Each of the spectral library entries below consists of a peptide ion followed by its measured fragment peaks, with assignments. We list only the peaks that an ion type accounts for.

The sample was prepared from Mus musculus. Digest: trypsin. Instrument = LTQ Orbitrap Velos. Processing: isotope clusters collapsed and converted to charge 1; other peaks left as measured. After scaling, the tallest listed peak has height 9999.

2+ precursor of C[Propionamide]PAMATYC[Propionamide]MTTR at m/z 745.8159
<pre>
[104.053:1086] Imm-M
[112.087:417] Imm-R-NH3
[136.075:828] Imm-Y
[141.102:2571] internal PA-CO
[147.058:7802] a1
[158.092:547] y1-NH3
[169.097:4616] internal PA
[175.090:860] internal AM-CO
[175.119:2673] y1
[203.085:846] internal AM
[244.111:1406] a2
[259.139:775] y2-NH3
[272.106:4050] b2
[276.167:813] y2
[300.136:1515] internal PAM
[304.132:551] internal MAT
[306.094:630] internal C[Propionamide]M
[310.121:600] internal YC[Propionamide]-CO
[338.115:720] internal YC[Propionamide]
[343.143:9999] b3
[360.186:731] y3-NH3
[371.175:308] internal PAMA
[377.212:781] y3
[389.132:301] internal C[Propionamide]MT-H2O
[407.140:507] internal C[Propionamide]MT
[439.164:409] internal TYC[Propionamide]
[474.185:379] b4
[491.233:332] y4-NH3
[508.253:810] y4
[665.271:620] y5-NH3
[682.300:2311] y5
[845.362:3120] y6
[946.411:4711] y7
[999.431:704] y8-H2O
[1017.447:7021] y8
[1130.468:526] y9-H2O
[1148.487:5449] y9
[1219.523:5126] y10
[1316.578:950] y11
</pre>
Confidence in the match: high

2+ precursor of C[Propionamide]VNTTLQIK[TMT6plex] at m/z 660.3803
<pre>
[101.072:328] Imm-Q
[147.059:3669] a1
[188.104:470] internal NT-CO
[214.120:323] internal VN
[216.099:1407] internal NT
[230.172:2489] whole tag
[246.128:9999] a2
[274.124:2759] b2
[376.278:5610] y1
[388.168:1260] b3
[489.215:243] b4
[489.363:4550] y2
[600.396:1496] y3-NH3
[617.423:4863] y3
[730.507:3979] y4
[831.559:2856] y5
[932.607:1078] y6
[1028.637:823] y7-H2O
[1046.650:1765] y7
</pre>
Confidence in the match: high

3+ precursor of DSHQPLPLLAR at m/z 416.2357
<pre>
[101.071:138] Imm-Q
[110.071:726] Imm-H
[158.093:263] y1-NH3
[175.119:1324] y1
[183.149:1208] internal PL-CO
[185.130:142] internal LA
[211.145:1140] internal PL
[226.118:140] internal QP
[229.129:413] y2-NH3
[234.595:258] b4 2+
[246.156:432] y2
[266.125:531] internal HQ
[283.123:345] b5 2+
[285.193:1269] y5 2+
[322.115:408] b3-H2O
[324.230:345] internal LPL
[340.127:945] b3
[342.215:410] y3-NH3
[353.159:205] internal SHQ
[359.240:1693] y3
[395.264:179] internal PLLA
[440.189:383] a4
[450.174:482] b4-H2O
[468.185:5424] b4
[472.325:1676] y4
[548.209:299] b5-NH3
[552.350:355] y5-NH3
[565.237:1371] b5
[569.378:9999] y5
[650.332:145] a6
[678.323:471] b6
</pre>
Confidence in the match: high

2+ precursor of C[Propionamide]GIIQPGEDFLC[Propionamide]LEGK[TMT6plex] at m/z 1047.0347
<pre>
[120.082:476] Imm-F
[147.059:973] a1
[155.081:336] internal PG
[204.081:767] a2
[230.171:1910] whole tag
[232.076:6679] b2
[242.151:734] internal IQ
[263.105:375] internal DF
[284.126:832] internal PGE
[288.136:367] internal LC[Propionamide]
[317.164:2829] a3
[345.160:9999] b3
[376.276:1507] y1
[399.152:1102] internal PGED
[430.249:437] a4
[433.299:2419] y2
[458.241:441] b4
[562.342:2137] y3
[675.435:1288] y4
[849.470:3432] y5
[962.551:933] y6
[1109.631:515] y7
[1507.764:3134] y11
</pre>
Confidence in the match: high